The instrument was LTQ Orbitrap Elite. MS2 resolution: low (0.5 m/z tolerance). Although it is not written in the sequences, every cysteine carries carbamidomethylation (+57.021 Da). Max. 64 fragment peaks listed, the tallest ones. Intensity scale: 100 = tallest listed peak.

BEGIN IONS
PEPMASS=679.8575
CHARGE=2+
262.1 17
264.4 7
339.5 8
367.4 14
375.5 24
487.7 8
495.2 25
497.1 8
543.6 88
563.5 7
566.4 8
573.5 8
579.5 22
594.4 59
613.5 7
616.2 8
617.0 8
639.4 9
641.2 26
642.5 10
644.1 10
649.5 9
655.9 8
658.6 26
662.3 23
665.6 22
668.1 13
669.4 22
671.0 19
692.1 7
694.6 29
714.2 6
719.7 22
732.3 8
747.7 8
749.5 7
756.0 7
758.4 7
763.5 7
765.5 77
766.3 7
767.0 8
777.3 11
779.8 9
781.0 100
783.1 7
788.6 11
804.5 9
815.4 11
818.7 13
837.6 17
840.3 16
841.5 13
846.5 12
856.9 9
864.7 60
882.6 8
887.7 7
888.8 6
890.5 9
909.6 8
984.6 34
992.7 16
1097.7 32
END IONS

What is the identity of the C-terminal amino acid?
Arginine (R)

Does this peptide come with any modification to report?
Yes: ammonia loss on the N-terminus.

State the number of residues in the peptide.
It has 13 residues.

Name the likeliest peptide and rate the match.
(-nh3)-QAALQVADGFISR
Conf.: 0.99

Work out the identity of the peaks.
ion	m/z
a4	339.5
b4	367.4
y3	375.5
y9(2+)	497.1
y5	579.5
b6	594.4
b7	665.6
parent-H2O(2+)	671.0
y6	694.6
b8-NH3	763.5
y7	765.5
b9	837.6
y8	864.7
b10	984.6
y9	992.7
b11	1097.7